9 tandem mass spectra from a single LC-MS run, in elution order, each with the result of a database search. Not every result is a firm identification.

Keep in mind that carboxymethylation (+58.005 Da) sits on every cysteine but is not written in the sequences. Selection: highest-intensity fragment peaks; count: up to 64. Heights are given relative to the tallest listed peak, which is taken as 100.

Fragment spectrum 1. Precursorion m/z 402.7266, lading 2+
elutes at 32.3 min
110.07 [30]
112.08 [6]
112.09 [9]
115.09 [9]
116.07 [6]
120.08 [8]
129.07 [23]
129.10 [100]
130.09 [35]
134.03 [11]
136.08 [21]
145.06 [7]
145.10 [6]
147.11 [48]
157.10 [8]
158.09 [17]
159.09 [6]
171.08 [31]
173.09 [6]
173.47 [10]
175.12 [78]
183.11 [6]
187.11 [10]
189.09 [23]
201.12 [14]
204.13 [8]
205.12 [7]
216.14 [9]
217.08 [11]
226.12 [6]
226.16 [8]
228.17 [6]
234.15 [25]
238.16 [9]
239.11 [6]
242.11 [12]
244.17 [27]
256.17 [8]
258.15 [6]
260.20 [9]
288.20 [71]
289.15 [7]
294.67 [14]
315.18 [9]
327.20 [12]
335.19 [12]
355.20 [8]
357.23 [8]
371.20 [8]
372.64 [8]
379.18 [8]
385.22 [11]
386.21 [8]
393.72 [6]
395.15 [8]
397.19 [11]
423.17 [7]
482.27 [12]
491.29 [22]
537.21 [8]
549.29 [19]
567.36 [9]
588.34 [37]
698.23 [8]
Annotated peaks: a1 (129.10), y1-NH3 (130.09), y1 (147.11), b1 (157.10), y2-H2O (216.14), a2 (228.17), y2 (234.15), b2-H2O (238.16), b2 (256.17), y3 (335.19), b3 (371.20), p-H2O^2 (393.72), y5 (549.29)
Best candidate: [Formyl]-KVDVTSK, moderate or K[Formyl]VDVTSK, very weak

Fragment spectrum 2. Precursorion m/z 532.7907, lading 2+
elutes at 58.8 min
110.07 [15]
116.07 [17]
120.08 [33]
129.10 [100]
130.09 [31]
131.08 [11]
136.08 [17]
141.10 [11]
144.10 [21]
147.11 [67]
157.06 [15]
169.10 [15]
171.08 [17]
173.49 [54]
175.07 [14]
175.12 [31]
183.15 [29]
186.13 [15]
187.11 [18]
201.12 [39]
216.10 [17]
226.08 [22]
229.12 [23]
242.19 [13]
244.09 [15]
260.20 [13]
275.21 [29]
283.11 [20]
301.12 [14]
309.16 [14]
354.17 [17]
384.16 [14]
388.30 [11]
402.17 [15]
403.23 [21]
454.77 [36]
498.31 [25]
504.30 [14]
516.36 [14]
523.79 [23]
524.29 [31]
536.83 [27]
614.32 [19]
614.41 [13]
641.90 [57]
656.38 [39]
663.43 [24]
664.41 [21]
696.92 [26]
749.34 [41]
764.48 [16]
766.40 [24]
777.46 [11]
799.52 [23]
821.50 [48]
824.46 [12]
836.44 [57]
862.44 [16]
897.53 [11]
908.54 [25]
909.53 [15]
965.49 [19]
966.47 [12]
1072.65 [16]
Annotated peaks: imm. F (120.08), y1-H2O (129.10), y1-NH3 (130.09), y1 (147.11), b2 (157.06), a3 (216.10), b3-H2O (226.08), b3 (244.09), y2 (275.21), b4-H2O (283.11), b4 (301.12), b5-H2O (384.16), y3 (388.30), b5 (402.17), y8^2 (454.77), y4 (516.36), p-H2O^2 (523.79), p-NH3^2 (524.29), y5 (663.43), y6 (764.48), y7 (821.50), y8 (908.54)
Best candidate: [Formyl]-GASGTFQLKK, strong
Chemical formula: C47H77N13O15
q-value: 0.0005

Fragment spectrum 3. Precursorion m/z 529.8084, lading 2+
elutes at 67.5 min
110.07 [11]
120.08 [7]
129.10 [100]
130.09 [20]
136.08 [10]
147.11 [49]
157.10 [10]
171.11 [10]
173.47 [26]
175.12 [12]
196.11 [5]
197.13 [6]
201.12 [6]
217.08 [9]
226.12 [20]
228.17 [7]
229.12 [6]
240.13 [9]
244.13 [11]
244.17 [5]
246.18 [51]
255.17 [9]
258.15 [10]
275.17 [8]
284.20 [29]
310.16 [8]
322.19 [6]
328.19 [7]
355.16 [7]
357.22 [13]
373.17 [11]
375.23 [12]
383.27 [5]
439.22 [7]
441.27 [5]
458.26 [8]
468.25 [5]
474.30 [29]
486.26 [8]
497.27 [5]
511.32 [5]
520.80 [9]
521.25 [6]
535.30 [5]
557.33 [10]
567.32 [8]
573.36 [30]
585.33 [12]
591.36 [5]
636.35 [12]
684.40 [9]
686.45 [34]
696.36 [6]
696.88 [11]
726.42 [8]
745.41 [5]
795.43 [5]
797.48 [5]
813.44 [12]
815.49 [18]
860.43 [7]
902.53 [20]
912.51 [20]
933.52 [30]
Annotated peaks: a1 (129.10), y1-NH3 (130.09), y1 (147.11), b1 (157.10), int. VE-CO (201.12), int. SE (217.08), b2-H2O (226.12), y2-H2O (228.17), int. VE (229.12), b2 (244.13), y2 (246.18), int. VVE (328.19), b3-H2O (355.16), y3-H2O (357.22), b3 (373.17), y3 (375.23), int. ELVV (441.27), a4 (458.26), b4-H2O (468.25), y4 (474.30), b4 (486.26), p-H2O^2 (520.80), a5 (557.33), b5-H2O (567.32), y5 (573.36), b5 (585.33), b6 (684.40), y6 (686.45), b7-H2O (795.43), y7-H2O (797.48), b7 (813.44), y7 (815.49), y8 (902.53), b8 (912.51)
Best candidate: [Formyl]-KSELVVEVK, strong
Chemical formula: C47H83N11O16
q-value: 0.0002

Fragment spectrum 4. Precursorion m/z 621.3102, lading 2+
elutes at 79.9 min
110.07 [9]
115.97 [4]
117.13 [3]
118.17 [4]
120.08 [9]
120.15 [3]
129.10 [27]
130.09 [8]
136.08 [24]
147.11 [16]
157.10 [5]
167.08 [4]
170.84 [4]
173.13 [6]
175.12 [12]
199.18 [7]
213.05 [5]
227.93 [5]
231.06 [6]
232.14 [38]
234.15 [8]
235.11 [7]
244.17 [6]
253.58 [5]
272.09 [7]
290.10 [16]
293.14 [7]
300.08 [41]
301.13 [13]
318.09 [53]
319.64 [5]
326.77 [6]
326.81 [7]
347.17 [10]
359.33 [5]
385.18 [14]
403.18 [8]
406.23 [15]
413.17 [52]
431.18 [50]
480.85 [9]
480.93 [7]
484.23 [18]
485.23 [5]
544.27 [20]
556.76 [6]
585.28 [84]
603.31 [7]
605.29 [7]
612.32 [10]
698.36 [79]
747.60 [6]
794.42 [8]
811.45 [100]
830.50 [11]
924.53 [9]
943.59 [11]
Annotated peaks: imm. H (110.07), y1 (175.12), b2-H2O (213.05), b2 (231.06), y2 (232.14), a3 (290.10), y5^2 (293.14), b3-H2O (300.08), b3 (318.09), y3 (347.17), a4 (403.18), y7^2 (406.23), b4-H2O (413.17), b4 (431.18), y4 (484.23), b5 (544.27), y5 (585.28), y6 (698.36), y7-NH3 (794.42), y7 (811.45), y8 (924.53)
Best candidate: [Formyl]-SDSILLTHDGR, strong
Chemical formula: C51H84N16O20
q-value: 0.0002

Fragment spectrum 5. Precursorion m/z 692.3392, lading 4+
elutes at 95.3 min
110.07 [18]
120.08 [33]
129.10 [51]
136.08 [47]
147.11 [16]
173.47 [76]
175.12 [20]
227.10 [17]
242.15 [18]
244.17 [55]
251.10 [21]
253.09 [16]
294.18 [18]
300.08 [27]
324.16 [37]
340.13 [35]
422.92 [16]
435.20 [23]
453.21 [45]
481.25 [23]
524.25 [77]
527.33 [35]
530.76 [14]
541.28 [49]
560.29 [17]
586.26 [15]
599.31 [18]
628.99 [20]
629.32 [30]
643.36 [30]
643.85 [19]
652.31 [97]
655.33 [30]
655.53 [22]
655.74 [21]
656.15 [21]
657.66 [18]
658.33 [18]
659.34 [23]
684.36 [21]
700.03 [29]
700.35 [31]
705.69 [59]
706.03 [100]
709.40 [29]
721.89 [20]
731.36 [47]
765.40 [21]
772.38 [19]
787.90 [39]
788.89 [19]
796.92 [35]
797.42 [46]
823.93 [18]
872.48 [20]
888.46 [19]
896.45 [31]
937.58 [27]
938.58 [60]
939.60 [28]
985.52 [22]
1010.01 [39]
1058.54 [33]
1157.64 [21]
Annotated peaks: imm. H (110.07), imm. F (120.08), y1-H2O (129.10), y1 (147.11), y4-H2O^2 (242.15), y2 (244.17), b2 (253.09), int. PPE (324.16), b3 (340.13), b4-H2O (435.20), b4 (453.21), b5 (524.25), y23^4 (629.32), y11^2 (643.85), b6 (652.31), y12-H2O^2 (684.36), y19^3 (705.69), y19^3 iso1 (706.03), y6 (709.40), y13^2 (721.89), b7-H2O (731.36), y14^2 (765.40), y16^2 (896.45), y10 (1157.64)
Best candidate: [Formyl]-SHSLAQPPEFDSGVETFSIHAEKPK, moderate or S[Formyl]HSLAQPPEFDSGVETFSIHAEKPK, very weak

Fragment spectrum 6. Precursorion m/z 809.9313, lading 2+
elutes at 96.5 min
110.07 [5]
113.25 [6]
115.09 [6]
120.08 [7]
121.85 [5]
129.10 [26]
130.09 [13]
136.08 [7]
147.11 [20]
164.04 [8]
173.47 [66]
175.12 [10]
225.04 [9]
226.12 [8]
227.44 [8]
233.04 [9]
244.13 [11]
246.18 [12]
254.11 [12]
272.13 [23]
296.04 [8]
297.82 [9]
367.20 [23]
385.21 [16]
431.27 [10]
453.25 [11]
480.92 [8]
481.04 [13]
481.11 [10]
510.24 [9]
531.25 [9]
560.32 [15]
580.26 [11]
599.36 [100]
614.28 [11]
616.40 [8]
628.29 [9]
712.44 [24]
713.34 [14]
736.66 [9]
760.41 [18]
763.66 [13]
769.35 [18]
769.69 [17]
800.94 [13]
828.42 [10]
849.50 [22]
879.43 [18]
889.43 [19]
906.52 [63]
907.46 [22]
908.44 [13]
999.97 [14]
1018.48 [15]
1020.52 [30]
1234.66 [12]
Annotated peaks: imm. H (110.07), y1-H2O (129.10), y1-NH3 (130.09), y1 (147.11), int. PAG (226.12), a3 (244.13), y2 (246.18), b3-H2O (254.11), b3 (272.13), b4-H2O (367.20), b4 (385.21), y5 (431.27), int. PAGGAV (453.25), y12^2 (560.32), y7 (599.36), b6 (614.28), y8 (712.44), p-H2O^2 (800.94), y9 (849.50), b9-H2O (889.43), y10 (906.52), b10 (1020.52), y13 (1234.66)
Best candidate: [Formyl]-VGSLDNVGHLPAGGAVK, moderate or VGS[Formyl]LDNVGHLPAGGAVK, very weak

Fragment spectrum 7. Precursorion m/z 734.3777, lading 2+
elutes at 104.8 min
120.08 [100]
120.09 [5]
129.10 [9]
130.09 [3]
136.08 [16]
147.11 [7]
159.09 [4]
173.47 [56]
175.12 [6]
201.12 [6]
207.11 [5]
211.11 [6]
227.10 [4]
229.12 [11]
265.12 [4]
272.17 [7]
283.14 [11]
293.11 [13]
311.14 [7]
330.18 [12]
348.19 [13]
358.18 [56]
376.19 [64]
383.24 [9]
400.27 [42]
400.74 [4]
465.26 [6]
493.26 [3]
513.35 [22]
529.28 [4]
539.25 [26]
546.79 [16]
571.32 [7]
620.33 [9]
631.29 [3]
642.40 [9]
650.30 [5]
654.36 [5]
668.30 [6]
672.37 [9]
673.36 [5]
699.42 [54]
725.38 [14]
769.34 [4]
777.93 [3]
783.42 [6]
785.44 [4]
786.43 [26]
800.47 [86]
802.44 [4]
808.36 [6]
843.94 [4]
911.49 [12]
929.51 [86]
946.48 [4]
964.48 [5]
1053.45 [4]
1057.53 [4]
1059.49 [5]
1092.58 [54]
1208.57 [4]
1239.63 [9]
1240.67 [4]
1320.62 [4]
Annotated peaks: imm. F (120.08), y1-H2O (129.10), y1-NH3 (130.09), imm. Y (136.08), y1 (147.11), a2 (201.12), b2-H2O (211.11), b2 (229.12), int. YE-CO (265.12), int. FY-CO (283.14), int. YE (293.11), int. FY (311.14), a3 (348.19), b3-H2O (358.18), b3 (376.19), y3-NH3 (383.24), y3 (400.27), y7^2 (400.74), y8^2 (465.26), y4 (513.35), b4 (539.25), y9^2 (546.79), y10^2 (620.33), y5 (642.40), b5 (668.30), y6 (699.42), p-H2O^2 (725.38), b6 (769.34), y7 (800.47), b7-H2O (808.36), y8-H2O (911.49), y8 (929.51), y9 (1092.58), y10 (1239.63)
Best candidate: [Formyl]-LSFYETGEIPRK, strong
Chemical formula: C67H102N16O21
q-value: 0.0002

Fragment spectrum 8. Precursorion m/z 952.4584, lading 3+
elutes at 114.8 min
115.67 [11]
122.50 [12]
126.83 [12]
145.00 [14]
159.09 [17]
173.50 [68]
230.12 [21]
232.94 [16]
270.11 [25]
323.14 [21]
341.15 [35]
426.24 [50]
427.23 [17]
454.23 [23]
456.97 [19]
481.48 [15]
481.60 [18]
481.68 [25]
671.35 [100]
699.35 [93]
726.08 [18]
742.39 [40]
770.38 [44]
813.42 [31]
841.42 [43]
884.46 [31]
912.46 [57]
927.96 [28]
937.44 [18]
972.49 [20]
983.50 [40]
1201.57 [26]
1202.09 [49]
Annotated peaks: imm. W (159.09), int. GPD (270.11), b4-H2O (323.14), b4 (341.15), a5 (426.24), b5 (454.23), y7 (699.35), y8 (770.38), y9 (841.42), y10 (912.46), b18-H2O^2 (927.96), y11 (983.50), y24^2 (1201.57)
Best candidate: AGPDLPSLPSHALEDEGWAAAAPS[Formyl]PGSAR, very weak or AGPDLPSLPSHALEDEGWAAAAPSPGS[Formyl]AR, very weak

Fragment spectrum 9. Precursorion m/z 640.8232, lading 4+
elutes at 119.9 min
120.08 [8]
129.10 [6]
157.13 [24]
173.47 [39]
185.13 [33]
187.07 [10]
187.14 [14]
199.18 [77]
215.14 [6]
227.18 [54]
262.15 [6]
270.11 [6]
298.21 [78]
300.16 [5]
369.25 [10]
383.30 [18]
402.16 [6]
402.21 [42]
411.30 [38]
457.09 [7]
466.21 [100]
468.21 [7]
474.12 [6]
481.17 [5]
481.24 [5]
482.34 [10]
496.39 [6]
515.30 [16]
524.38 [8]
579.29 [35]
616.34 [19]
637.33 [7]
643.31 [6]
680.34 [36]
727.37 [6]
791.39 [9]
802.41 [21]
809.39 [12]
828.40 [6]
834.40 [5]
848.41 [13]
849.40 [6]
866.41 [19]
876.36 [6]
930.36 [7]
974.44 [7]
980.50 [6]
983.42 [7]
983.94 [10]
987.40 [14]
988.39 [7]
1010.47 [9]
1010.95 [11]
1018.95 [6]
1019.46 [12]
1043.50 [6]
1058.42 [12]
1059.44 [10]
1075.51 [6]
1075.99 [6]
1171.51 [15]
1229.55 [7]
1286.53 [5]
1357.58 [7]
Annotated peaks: imm. F (120.08), int. IA-CO (157.13), int. IA (185.13), int. AN[Deamidated] (187.07), int. TL-CO (187.14), a2 (199.18), int. TL (215.14), b2 (227.18), y2 (262.15), b3 (298.21), int. LAN[Deamidated] (300.16), int. ALLA (369.25), a4 (383.30), y4-CH4SO (402.21), b4 (411.30), y4 (466.21), y9-H2O^2 (481.24), a5 (496.39), y5-CH4SO (515.30), b5 (524.38), y5 (579.29), y6-CH4SO (616.34), y6 (680.34), b14^2 (727.37), b15^2 (791.39), y8-CH4SO (802.41), y7 (809.39), y8-H2O (848.41), y8 (866.41), y18-H2O^2 (974.44), y18^2 (983.42), y19^2 (1018.95), y19^2 iso1 (1019.46), y20-CH4SO^2 (1043.50), y20^2 (1075.51)
Best candidate: LIALLAN[Deamidated]GEFHSGEQLGETLGM[Oxidation]SR, very strong
Chemical formula: C110H178N30O38S

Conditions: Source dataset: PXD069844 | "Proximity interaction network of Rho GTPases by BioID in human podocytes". The sample originates from Homo sapiens. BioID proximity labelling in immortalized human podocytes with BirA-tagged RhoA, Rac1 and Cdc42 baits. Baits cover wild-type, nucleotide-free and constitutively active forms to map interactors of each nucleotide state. Experimental condition: material: immortalized podocytes, streptavidin pulldown; treatment: BioID bait Cdc42; genotype: wild type. Digestion: trypsin. Instrument for these spectra: Orbitrap Fusion.